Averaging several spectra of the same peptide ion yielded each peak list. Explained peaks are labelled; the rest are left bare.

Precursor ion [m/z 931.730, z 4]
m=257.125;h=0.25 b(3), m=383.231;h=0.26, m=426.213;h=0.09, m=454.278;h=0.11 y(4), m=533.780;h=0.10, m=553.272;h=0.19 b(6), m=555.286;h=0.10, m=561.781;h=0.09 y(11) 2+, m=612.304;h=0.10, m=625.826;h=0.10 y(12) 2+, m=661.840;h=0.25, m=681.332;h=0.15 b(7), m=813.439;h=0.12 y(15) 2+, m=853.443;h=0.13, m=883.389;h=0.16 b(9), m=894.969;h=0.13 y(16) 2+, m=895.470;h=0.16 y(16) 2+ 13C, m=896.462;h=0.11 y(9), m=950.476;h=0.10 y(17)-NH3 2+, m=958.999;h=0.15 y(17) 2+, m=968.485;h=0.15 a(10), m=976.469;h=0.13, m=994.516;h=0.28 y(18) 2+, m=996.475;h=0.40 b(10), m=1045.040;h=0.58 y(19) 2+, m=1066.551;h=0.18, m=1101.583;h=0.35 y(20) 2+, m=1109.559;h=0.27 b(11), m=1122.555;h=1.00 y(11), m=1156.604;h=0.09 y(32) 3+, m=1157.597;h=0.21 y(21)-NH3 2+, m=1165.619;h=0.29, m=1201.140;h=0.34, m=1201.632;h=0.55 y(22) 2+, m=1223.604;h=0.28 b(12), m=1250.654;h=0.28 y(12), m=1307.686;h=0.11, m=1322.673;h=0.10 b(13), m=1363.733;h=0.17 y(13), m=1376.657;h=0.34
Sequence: AGQPAQQSDLINVAQ(deam)LTAQYYVLKPEAGNAEHAVK
Confidence: 75%
Could also be: AGQPAQQSDLIN(deam)VAQLTAQYYVLKPEAGNAEHAVK [25%]
The doubt is over which residue is modified.
Protein: Phosphoglucomutase (pgm, P36938)

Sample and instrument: Sample: Escherichia coli. Fragmentation method: HCD.